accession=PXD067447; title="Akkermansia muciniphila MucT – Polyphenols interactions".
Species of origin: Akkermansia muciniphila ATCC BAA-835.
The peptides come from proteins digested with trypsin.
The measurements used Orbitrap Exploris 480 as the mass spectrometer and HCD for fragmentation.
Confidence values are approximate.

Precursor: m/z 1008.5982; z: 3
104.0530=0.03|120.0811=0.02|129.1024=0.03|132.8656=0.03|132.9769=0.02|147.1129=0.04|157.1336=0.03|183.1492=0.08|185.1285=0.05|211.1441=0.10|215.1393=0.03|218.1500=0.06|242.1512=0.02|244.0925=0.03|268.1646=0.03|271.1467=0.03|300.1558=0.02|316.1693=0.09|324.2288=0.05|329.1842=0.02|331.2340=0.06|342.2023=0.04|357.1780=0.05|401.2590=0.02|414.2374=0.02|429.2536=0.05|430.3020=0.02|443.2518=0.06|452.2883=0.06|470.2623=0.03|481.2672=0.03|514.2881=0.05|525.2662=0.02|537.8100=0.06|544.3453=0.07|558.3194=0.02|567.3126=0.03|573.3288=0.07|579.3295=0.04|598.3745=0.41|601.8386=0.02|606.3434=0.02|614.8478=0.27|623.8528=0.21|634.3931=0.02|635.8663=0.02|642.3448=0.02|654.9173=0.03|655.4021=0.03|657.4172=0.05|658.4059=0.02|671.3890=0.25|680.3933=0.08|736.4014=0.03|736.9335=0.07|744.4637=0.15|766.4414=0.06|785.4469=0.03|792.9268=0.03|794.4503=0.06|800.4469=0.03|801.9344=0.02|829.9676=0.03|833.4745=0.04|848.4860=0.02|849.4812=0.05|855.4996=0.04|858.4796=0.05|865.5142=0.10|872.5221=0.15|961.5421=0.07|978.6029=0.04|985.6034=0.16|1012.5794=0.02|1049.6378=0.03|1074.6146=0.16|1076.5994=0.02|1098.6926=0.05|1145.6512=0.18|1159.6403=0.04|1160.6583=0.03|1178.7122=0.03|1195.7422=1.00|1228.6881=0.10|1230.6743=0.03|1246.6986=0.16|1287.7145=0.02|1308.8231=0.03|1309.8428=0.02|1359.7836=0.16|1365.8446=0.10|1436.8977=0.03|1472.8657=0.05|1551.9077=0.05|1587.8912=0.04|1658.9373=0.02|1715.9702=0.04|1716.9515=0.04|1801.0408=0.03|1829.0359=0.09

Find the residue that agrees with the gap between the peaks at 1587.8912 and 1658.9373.
They sit 71.0461 apart, and that matches alanine (A) (residue mass 71.0371).

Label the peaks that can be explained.
104.0530: M immonium, 120.0811: F immonium, 129.1024: y1-18, 147.1129: y1, 157.1336: a2, 183.1492: LP-28 internal, 185.1285: b2, 211.1441: LP internal, 215.1393: TL internal, 218.1500: y2, 242.1512: QL internal, 244.0925: DAG internal, 268.1646: GLP internal, 300.1558: IDA internal, 316.1693: b3, 324.2288: LPL internal, 329.1842: LQS internal, 331.2340: y3, 342.2023: LID internal, 357.1780: IDAG internal, 401.2590: a4, 414.2374: QLAT internal, 429.2536: b4, 430.3020: y4, 443.2518: TLID internal, 452.2883: PLLQ internal, 481.2672: b8^2, 537.8100: b9^2, 544.3453: y5, 573.3288: b10^2, 598.3745: y11^2, 614.8478: b11-18^2, 623.8528: b11^2, 654.9173: y12^2, 671.3890: b12-18^2, 680.3933: b12^2, 736.9335: b13^2, 744.4637: y7, 785.4469: b14-18^2, 794.4503: b14^2, 829.9676: b15^2, 833.4745: b7, 849.4812: b16-18^2, 855.4996: y8-17, 858.4796: b16^2, 872.5221: y8, 985.6034: y9, 1074.6146: b9, 1098.6926: y10, 1145.6512: b10, 1178.7122: y11-17, 1195.7422: y11, 1228.6881: b11-18, 1246.6986: b11, 1308.8231: y12, 1359.7836: b12, 1365.8446: y13, 1472.8657: b13, 1551.9077: y15, 1587.8912: b14, 1658.9373: b15, 1801.0408: a17, 1829.0359: b17

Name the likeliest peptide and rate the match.
ALMIFTRQLATLIDAGLPLLQSLNVLAK
ID confidence: confident
Other possibilities: n/a

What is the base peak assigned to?
It is y11 at m/z 1195.7422: the last 11 residues (PLLQSLNVLAK), charge 1+.

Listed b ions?
b2, b3, b4, b7, b8, b9, b10, b11, b12, b13, b14, b15, b16 and b17.